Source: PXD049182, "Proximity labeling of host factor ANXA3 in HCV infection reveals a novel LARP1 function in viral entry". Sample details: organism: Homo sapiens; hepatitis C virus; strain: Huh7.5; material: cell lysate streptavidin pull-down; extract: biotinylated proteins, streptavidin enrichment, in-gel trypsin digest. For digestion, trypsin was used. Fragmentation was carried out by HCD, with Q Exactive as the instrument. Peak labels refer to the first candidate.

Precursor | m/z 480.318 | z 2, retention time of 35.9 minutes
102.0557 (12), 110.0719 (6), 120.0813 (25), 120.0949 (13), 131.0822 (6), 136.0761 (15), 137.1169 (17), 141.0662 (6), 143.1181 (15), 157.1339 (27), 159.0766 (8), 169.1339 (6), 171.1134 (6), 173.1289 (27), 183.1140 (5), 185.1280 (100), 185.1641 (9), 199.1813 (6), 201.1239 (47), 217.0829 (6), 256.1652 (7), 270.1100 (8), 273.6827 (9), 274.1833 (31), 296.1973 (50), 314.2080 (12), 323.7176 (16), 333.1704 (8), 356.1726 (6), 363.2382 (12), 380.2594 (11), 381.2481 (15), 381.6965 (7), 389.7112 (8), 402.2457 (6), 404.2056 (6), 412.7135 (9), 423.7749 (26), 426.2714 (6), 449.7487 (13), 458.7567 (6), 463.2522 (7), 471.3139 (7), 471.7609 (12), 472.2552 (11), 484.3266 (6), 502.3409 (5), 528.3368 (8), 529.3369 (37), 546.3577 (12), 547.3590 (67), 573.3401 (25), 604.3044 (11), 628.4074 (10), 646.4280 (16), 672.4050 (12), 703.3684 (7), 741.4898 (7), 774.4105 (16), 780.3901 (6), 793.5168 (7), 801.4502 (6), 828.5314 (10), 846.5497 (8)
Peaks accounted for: 185.1280 y1 +R[Label:13C(6)15N(4)]; 547.3590 y4 +PVR[Label:13C(6)15N(4)]; 274.1833 y4^2; 646.4280 y5 +V; 323.7176 y5^2; 380.2594 y6^2 +I; 846.5497 y7 +S; 423.7749 y7^2; 201.1239 b2 +LS; 314.2080 b3 +I; 828.5314 y7-H2O; 183.1140 b2-H2O; 296.1973 b3-H2O; 173.1289 a2; 471.3139 prec-H2O^2; 363.2382 internal-PVR[Label:13C(6)15N(4)]
Suggested sequence: LSIVPVR[Label:13C(6)15N(4)]R[Label:13C(6)15N(4)]
P(correct): 98%
Other contenders: none
Molecular formula: C30[13C]12H78N6[15N]8O10; Monoisotopic mass: 958.6191 Da; Cleavages seen: 5 of 7; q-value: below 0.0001; Precursor neutral mass: 958.621 Da; Order not fixed by the main ion series: P5-R7